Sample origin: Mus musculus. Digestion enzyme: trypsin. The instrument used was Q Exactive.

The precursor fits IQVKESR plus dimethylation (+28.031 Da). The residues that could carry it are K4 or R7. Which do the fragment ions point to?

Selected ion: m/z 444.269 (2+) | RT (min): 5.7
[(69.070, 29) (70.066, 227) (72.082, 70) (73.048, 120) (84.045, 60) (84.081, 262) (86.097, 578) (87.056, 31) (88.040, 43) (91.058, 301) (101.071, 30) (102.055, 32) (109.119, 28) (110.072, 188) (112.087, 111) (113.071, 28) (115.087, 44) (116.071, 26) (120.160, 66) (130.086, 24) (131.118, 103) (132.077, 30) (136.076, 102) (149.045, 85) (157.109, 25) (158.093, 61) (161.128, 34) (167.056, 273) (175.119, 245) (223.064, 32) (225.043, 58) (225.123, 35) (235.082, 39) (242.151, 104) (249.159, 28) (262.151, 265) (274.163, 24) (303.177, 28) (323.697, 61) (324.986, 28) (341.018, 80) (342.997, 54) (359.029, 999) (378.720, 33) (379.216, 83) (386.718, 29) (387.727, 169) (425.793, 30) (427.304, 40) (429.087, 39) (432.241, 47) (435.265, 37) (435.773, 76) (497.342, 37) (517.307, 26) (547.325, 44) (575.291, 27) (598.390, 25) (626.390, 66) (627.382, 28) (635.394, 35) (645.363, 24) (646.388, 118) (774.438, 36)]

K4 accounts for y1 at 175.119, y2 at 262.151 and b5 at 626.390, which R7 cannot do. Site assignment: K4 (IQVK[Dimethyl]ESR).

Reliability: good, 90%
Peak annotations:
  175.119 y1
  262.151 y2
  547.325 y4
  274.163 y4^2
  646.388 y5
  323.697 y5^2
  774.438 y6
  387.727 y6^2
  242.151 b2
  497.342 b4
  626.390 b5
  157.109 y1-H2O
  158.093 y1-NH3
  378.720 y6-H2O^2
  379.216 y6-NH3^2
  225.123 b2-NH3
  598.390 a5
  435.265 precursor-H2O^2
  72.082 immonium V
  84.045 immonium E-H2O
  86.097 immonium L/I
  101.071 immonium Q
  102.055 immonium E
  112.087 immonium R-NH3